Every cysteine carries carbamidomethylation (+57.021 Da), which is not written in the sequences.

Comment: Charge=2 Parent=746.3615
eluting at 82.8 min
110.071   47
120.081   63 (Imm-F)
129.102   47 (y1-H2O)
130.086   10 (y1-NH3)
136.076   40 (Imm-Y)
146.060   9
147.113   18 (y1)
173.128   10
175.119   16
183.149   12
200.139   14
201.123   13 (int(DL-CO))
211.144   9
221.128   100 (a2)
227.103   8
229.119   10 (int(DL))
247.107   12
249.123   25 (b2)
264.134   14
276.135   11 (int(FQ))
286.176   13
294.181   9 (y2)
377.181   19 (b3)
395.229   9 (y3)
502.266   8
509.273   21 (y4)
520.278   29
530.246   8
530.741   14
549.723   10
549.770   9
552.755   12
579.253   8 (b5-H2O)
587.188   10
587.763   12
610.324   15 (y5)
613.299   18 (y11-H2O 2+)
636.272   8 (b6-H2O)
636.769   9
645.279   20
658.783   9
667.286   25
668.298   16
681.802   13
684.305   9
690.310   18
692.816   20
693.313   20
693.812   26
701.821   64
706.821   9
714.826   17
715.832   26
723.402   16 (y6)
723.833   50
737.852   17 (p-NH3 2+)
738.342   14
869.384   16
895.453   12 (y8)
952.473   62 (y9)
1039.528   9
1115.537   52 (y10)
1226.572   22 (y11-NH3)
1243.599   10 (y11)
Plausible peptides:
  TFQYGGDLTNTFK - confident, 99%
Mods: none | Theoretical neutral mass: 1490.7042 Da | Backbone bonds with an ion: 10 of 12 | From protein: Integrin alpha-2 (ITGA2, P53710) | Species: Bos taurus | Residues the ladder does not order: T1-F2, G6-D7

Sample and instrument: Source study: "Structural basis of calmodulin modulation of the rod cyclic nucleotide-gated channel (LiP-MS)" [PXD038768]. The sample derives from Bos taurus. The peptides come from proteins digested with trypsin. Recorded with HCD fragmentation (instrument: Orbitrap Exploris 480).